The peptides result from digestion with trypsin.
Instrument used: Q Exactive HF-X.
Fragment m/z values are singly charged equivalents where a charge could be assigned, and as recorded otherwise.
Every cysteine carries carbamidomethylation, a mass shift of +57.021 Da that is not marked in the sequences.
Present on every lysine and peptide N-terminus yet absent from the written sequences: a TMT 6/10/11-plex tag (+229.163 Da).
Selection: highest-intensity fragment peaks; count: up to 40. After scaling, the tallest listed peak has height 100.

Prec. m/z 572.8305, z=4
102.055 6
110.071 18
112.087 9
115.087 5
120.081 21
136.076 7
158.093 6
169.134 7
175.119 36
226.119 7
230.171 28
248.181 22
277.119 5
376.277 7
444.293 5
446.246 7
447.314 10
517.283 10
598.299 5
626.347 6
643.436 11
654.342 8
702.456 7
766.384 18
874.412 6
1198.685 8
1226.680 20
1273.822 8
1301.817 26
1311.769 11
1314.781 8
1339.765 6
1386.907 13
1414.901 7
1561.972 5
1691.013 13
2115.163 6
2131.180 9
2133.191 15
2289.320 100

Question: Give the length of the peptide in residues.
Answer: Length: 12 residues.

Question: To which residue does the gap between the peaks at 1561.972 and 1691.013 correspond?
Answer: With a residue mass of 129.043, glutamate (E) matches the gap of 129.041.

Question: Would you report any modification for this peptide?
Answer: None to report.

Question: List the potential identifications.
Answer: KDKQNIFEFFER
Chance of being right: 99%
Runners-up: -

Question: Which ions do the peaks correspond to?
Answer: 102.055 = Imm-E, 112.087 = Imm-R-NH3, 120.081 = Imm-F, 158.093 = y1-NH3, 175.119 = y1, 226.119 = y3^2, 230.171 = intact tag, 598.299 = y4, 702.456 = b2, 874.412 = y6, 1273.822 = a5, 1301.817 = b5, 1386.907 = a6, 1414.901 = b6, 1561.972 = b7, 1691.013 = b8

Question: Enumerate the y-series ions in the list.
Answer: y1, y3, y4 and y6.

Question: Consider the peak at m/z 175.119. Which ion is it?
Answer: For m/z 175.119, the assignment is y1: the last residue (R), charge 1+.

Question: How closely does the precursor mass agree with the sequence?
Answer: We calculate m/z 572.8306, so the error is -0.2 ppm.

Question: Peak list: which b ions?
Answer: b2, b5, b6, b7 and b8.